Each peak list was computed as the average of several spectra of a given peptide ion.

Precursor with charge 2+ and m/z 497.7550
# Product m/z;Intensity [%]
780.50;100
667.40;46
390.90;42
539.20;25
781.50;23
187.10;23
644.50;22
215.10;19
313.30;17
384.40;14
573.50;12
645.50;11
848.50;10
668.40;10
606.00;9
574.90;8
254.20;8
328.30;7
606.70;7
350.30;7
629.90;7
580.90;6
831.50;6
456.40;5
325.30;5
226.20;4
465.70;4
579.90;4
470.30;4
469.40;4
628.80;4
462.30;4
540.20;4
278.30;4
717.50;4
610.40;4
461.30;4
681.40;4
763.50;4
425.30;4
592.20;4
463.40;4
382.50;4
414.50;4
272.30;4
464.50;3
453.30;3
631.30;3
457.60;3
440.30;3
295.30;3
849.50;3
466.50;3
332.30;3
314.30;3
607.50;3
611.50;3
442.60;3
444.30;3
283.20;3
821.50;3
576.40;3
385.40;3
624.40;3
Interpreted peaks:
a2: 187.10
b2: 215.10
y2: 278.30
b3: 328.30
y6^2: 390.90
y3: 425.30
b4: 456.40
y4: 539.20
y4 iso1: 540.20
y5: 667.40
y5 iso1: 668.40
b6: 717.50
y6-17: 763.50
y6: 780.50
y6 iso1: 781.50
b7-17: 831.50
b7: 848.50
b7 iso1: 849.50
Possible identities:
1. DVLQNFMK (confidence 99%)
Modifications: none
Molecular formula: C44H71N11O13S
Theoretical neutral mass: 993.4954 Da
Share of listed intensity explained: 58%
Bond coverage: 6 of 7
Taxon: Schizosaccharomyces pombe
Stretches of unproven order: D1-V2

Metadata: The sample analysed here came from Schizosaccharomyces pombe. The fragmentation method was CID. MS2 resolution: low (0.5 m/z tolerance).